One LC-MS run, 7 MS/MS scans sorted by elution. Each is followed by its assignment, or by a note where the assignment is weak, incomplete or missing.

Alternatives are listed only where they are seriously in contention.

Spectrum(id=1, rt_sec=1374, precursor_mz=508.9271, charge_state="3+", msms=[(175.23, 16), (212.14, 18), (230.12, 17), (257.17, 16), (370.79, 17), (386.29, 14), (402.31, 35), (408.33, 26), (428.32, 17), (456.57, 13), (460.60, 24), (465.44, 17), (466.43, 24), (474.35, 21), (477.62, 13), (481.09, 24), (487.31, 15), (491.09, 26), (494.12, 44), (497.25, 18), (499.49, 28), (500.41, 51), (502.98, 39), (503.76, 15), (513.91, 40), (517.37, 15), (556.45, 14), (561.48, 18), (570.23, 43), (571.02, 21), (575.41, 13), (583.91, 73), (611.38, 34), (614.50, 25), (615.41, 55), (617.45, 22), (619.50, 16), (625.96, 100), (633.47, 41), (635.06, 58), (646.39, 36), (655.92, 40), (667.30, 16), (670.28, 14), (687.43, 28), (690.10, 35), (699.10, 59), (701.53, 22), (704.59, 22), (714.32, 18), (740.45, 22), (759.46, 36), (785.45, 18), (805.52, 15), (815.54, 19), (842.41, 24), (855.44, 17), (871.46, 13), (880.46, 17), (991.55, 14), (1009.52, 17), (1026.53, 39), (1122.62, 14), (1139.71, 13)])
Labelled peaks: b(2) (257.17), y(6)²⁺ (370.79), b(3) (386.29), y(7)²⁺ (428.32), y(12)³⁺ (466.43), y(4) (474.35), b(4) (499.49), precursor-H2O³⁺ (502.98), y(9)²⁺ (513.91), b(9)-H2O²⁺ (517.37), b(5) (556.45), y(10)²⁺ (570.23), b(10)²⁺ (583.91), y(5) (611.38), b(11)²⁺ (633.47), y(11)²⁺ (635.06), b(6) (670.28), b(12)²⁺ (690.10), y(12)²⁺ (699.10), y(6) (740.45), b(7) (785.45), y(7) (855.44), y(9) (1026.53), y(10) (1139.71)
Best hit: (+57.02)-AKELGNDEHDVLK
Match confidence: 85%
Could also be: something unlisted (15%)
Formula: C64H105N19O24; Monoisotopic mass: 1523.7580 Da; Share of listed intensity explained: 42%; Bond coverage: 12 of 12; Order taken from the database: none

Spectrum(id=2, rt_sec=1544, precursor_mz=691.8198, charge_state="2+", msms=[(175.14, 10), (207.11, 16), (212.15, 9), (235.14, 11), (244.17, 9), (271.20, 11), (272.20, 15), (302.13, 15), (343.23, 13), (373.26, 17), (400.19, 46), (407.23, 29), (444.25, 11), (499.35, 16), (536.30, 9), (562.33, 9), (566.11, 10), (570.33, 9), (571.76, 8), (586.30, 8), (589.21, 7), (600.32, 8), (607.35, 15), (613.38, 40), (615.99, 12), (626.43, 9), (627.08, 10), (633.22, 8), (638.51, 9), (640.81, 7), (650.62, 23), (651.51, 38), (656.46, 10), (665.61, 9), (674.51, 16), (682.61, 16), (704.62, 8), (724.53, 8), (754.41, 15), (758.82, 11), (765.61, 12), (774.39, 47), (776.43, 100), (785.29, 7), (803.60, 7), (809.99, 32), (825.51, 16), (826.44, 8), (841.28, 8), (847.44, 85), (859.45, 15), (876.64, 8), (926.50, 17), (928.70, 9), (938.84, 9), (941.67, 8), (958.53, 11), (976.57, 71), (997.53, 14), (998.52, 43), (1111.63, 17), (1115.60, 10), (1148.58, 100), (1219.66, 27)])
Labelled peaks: y(1) (175.14), a(2) (207.11), b(2) (235.14), y(3) (343.23), y(4) (400.19), b(3) (407.23), y(5) (499.35), b(4) (536.30), b(5)-H2O (589.21), b(5) (607.35), y(6) (613.38), y(7) (776.43), y(8) (847.44), y(9)-H2O (958.53), y(9) (976.57), y(10) (1148.58), y(11) (1219.66)
Best hit: YAD(+57.02)EAYNVGPAR
Match confidence: 75%
Could also be: something unlisted (25%)

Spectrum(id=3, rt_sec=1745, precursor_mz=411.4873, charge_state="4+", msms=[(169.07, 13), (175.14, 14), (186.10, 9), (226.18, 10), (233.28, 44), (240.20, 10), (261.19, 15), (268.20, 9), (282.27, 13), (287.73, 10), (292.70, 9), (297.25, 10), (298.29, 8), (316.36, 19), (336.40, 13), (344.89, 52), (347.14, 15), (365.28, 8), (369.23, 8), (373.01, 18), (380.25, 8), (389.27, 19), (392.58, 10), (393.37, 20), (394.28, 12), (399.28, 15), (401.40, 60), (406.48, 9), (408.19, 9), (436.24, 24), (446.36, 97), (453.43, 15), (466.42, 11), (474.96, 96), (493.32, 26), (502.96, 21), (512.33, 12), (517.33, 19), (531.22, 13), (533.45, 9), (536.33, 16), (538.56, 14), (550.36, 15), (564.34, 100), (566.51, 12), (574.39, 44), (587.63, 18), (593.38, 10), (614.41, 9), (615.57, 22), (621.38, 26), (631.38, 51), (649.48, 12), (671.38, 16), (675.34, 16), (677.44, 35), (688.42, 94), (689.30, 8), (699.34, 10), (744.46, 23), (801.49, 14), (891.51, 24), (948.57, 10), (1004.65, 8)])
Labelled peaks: b(2)-H2O (169.07), y(1) (175.14), b(3)-H2O (268.20), y(5)²⁺ (344.89), y(2) (347.14), y(6)²⁺ (401.40), y(3) (446.36), y(7)²⁺ (474.96), b(5)-H2O (493.32), y(8)²⁺ (531.22), b(6)-H2O (564.34), y(4) (574.39), y(10)²⁺ (615.57), b(7)-H2O (677.44), y(5) (688.42), y(5)+i (689.30), y(6) (801.49), y(7) (948.57)
Best hit: EGVKPALFINKVD(+57.02)R
Match confidence: 75%
Could also be: something unlisted (25%)

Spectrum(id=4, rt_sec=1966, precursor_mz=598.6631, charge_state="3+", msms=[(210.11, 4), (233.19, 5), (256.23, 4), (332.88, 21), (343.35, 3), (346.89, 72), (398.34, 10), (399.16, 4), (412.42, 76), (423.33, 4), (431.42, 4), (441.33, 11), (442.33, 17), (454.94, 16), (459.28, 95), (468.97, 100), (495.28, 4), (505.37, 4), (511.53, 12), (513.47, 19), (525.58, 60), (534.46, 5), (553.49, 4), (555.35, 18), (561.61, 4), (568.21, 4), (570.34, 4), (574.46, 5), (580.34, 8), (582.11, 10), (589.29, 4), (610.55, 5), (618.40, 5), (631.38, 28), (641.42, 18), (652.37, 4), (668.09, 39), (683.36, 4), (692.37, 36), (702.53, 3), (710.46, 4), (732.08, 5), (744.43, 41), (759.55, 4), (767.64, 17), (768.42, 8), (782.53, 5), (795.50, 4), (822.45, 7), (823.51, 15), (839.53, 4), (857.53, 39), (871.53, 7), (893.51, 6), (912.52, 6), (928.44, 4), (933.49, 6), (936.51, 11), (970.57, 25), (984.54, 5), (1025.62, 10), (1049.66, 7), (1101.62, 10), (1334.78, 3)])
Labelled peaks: b(6)²⁺ (346.89), b(7)²⁺ (412.42), y(5)-H2O (441.33), b(4) (442.33), y(5) (459.28), b(8)²⁺ (468.97), b(9)²⁺ (525.58), b(5) (555.35), b(10)²⁺ (582.11), b(11)²⁺ (610.55), y(7) (631.38), b(12)²⁺ (668.09), b(6) (692.37), y(8) (744.43), b(7) (823.51), y(9)-H2O (839.53), y(9) (857.53), b(8) (936.51), y(10) (970.57), b(9) (1049.66), y(11) (1101.62), b(12) (1334.78)
Best hit: IRGDLHMLLIGDPGTGK isolated at M+1
Match confidence: 99%
Formula: C78H133N23O23S; Monoisotopic mass: 1791.9665 Da; Share of listed intensity explained: 72%; Bond coverage: 9 of 16; Order taken from the database: I1-D4, P13-K17

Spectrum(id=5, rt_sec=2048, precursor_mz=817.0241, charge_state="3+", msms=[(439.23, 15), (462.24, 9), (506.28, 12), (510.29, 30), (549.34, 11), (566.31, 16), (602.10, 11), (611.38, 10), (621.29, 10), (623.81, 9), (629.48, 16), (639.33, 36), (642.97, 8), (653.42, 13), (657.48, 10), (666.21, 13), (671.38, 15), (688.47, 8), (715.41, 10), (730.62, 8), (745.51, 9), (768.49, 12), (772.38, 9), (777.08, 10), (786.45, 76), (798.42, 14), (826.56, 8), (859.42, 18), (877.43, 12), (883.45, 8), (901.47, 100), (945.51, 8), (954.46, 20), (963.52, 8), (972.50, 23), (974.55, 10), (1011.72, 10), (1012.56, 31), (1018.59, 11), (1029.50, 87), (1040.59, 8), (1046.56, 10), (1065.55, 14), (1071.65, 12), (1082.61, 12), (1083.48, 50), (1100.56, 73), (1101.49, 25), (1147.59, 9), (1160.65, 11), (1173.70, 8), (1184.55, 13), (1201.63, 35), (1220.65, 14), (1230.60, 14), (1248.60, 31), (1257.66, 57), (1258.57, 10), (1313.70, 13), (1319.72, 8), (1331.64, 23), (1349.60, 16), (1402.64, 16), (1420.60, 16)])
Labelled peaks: y(3) (439.23), y(4) (510.29), y(5) (639.33), b(6)-H2O (653.42), b(6) (671.38), y(17)³⁺ (688.47), y(12)-H2O²⁺ (730.62), y(6) or b(7) (786.45), b(8)-NH3 (826.56), y(7)-H2O (883.45), y(7) (901.47), b(9)-H2O (954.46), b(9) (972.50), y(8) (1029.50), y(18)²⁺ or y(9)-H2O (1082.61), b(10)-H2O or y(9)-NH3 (1083.48), y(9) (1100.56), y(20)²⁺ (1160.65), y(10)-NH3 (1184.55), y(10) (1201.63), b(11)-H2O (1230.60), b(11) (1248.60), b(12)-H2O or y(11)-NH3 (1331.64), b(12) (1349.60), b(13)-H2O (1402.64), b(13) (1420.60)
Best hit: EGVTFHN(+0.98)GEEFTAQDFEATYR
Match confidence: 95%
Formula: C108H149N27O39; Monoisotopic mass: 2448.0506 Da; Share of listed intensity explained: 61%; Bond coverage: 11 of 20; Order taken from the database: G2-T4, F5-H6, N7-E9, E10-F11, D15-F16, T19-R21

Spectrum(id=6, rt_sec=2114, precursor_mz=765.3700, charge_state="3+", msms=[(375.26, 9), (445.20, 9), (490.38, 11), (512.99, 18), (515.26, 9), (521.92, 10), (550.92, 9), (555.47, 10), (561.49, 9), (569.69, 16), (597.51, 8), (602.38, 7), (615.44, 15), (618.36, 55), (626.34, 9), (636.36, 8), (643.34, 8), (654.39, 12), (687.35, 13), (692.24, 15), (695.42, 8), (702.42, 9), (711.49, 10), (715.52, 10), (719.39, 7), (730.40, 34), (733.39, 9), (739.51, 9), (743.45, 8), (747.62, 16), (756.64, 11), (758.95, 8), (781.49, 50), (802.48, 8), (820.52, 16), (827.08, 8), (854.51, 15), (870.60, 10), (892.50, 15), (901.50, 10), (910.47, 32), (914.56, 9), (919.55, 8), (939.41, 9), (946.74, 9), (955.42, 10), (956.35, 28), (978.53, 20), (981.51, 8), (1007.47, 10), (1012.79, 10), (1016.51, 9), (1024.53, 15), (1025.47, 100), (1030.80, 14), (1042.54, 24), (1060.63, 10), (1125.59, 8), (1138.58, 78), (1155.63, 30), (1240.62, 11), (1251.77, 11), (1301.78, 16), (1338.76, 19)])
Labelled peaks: y(3) (375.26), b(4) (445.20), y(4) (490.38), b(10)-H2O²⁺ (512.99), b(10)²⁺ (521.92), y(5) or y(10)-NH3²⁺ (561.49), b(6)-H2O (597.51), b(6) (615.44), y(6) (618.36), a(7) (702.42), b(7) (730.40), y(7) (781.49), y(8)-H2O (892.50), y(8) (910.47), b(9) (955.42), y(9)-H2O (1007.47), b(10)-H2O (1024.53), y(9) (1025.47), b(10) (1042.54), y(10) (1138.58), b(11) (1155.63), y(11) (1251.77), y(12) (1338.76)
Best hit: SKNN(+0.98)GIDPQSIIDEYGADTVR isolated at M+1
Match confidence: 75%
Could also be: SKN(+0.98)NGIDPQSIIDEYGADTVR isolated at M+1 (15%)

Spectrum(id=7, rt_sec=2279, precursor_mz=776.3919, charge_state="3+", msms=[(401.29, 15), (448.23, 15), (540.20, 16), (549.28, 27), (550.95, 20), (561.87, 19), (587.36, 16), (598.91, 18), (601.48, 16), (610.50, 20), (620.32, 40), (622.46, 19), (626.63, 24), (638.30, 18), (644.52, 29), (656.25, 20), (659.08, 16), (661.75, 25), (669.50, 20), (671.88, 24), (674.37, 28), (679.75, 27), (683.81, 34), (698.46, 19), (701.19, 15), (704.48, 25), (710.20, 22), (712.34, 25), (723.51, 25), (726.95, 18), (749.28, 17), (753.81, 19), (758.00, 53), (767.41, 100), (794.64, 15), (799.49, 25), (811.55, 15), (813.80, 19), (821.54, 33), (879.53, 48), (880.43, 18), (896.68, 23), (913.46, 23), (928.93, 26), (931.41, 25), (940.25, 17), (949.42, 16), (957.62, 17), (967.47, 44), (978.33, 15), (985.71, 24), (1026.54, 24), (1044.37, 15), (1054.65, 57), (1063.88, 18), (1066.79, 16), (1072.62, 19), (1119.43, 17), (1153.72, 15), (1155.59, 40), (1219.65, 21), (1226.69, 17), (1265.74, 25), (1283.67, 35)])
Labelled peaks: y(3) (448.23), y(4) (549.28), y(5) (620.32), b(6) (644.52), b(14)-H2O²⁺ (671.88), y(6) (767.41), y(7) (880.43), b(9)-H2O (913.46), b(9) (931.41), y(8) (967.47), b(10)-H2O or b(20)²⁺ (1026.54), y(9) (1054.65), y(10) (1155.59), y(11) (1226.69), y(12) (1283.67)
Best hit: TTITNLGTELGATSSIFATD(+57.02)EK
Match confidence: 35%
Could also be: TTITNLGTELGATSSIFATDE(+57.02)K (35%); something unlisted (30%)
The site of the modification is ambiguous.

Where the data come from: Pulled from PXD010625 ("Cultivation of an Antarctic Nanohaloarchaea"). Conditions of this sample: run type: fraction series; organism: Candidatus Nanohaloarchaeum antarcticus with Halorubrum lacusprofundi (enrichment co-culture); material: cells (whole cell protein extract); extract: SDS-PAGE gel slice, in-gel trypsin digest; fraction: gel slice 95-175 kDa. Proteins were proteolysed with trypsin. Which instrument? Orbitrap Fusion Lumos. Fragment masses are of low resolution, good to about 0.5 m/z.